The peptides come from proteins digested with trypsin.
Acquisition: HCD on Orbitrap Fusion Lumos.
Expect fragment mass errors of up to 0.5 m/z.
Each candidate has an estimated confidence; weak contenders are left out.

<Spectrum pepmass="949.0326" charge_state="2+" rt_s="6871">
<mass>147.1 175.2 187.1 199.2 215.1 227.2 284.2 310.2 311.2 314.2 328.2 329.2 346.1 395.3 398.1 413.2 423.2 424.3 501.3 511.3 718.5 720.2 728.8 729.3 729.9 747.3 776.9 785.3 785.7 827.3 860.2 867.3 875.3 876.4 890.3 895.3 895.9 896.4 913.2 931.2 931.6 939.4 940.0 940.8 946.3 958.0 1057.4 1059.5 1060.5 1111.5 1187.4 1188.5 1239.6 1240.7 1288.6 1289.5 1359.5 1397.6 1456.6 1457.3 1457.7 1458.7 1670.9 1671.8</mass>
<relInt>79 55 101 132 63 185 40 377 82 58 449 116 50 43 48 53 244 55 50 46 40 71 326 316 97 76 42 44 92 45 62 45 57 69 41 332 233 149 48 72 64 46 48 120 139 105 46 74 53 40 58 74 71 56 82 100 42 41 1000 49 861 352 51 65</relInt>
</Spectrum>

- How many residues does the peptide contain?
  Its length is 17 residues.

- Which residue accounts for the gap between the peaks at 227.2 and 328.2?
  Spacing 101.0 -> threonine (T), residue mass 101.0.

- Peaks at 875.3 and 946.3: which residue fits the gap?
  Observed 71.0, residue mass 71.0, matched to alanine (A).

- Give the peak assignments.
  y1+ +K at 147.1; y3+ +QA at 346.1; y6+ +C[+57.0215]QL at 747.3; y7+ +Q at 875.3; y8+ +A at 946.3; y9+ +L at 1059.5; y11+ +TQ at 1288.6; y13+ +PA at 1456.6; y13++ at 728.8; y14++ +I at 785.7; y15+ +T at 1670.9; b2+ +II at 227.2; b3+ +T at 328.2; b3-H2O+ at 310.2; b4-H2O+ at 423.2; a2+ at 199.2; a4+ at 413.2; p-H2O++ at 940.0; p-NH3++ at 940.8; y9+ 13C at 1060.5; y15+ 13C at 1671.8

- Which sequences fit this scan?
  IITIPATQLAQC[+57.0215]QLQAK (99%)

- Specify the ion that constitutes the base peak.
  m/z 1456.6 is assigned as y13+, that is, the last 13 residues (PATQLAQCQLQAK), charge 1+.